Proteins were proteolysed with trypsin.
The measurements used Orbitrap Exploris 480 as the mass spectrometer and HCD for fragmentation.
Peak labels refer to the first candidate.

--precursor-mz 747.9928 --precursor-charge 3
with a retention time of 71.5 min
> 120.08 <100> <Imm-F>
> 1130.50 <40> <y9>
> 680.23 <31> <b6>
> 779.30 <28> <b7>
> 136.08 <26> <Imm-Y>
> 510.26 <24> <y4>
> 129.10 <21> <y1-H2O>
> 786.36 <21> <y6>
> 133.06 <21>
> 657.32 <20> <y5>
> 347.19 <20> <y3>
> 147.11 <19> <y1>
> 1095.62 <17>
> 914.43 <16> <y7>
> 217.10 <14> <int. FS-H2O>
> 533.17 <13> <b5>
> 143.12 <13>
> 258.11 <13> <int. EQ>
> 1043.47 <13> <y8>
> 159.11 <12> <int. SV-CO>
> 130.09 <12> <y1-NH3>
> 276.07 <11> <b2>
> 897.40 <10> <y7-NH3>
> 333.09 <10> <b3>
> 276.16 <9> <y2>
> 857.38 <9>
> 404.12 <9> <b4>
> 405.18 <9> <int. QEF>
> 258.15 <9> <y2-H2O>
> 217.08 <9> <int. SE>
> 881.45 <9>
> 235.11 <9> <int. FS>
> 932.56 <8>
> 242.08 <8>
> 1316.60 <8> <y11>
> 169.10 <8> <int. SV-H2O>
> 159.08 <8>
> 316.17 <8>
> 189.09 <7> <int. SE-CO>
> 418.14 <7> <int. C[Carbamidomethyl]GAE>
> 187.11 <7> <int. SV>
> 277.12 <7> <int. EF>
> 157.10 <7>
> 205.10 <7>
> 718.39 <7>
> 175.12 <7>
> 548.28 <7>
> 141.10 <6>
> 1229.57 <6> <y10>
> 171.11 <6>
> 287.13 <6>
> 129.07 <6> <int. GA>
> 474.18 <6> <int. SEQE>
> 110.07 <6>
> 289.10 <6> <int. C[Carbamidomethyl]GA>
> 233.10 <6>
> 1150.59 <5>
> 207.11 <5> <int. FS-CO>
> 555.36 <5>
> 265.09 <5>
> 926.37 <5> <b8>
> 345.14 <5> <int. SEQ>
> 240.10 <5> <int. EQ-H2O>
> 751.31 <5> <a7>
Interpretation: DC[Carbamidomethyl]GAEFVFSVSEQEFYAEK (99%)
Modifications: carbamidomethylation on C2
Formula: C100H140N22O35S
Monoisotopic mass: 2240.9572 Da
Error: -0.3 ppm
Explained intensity: 77%
Bond coverage: 17 of 18
Measured neutral mass: 2240.957 Da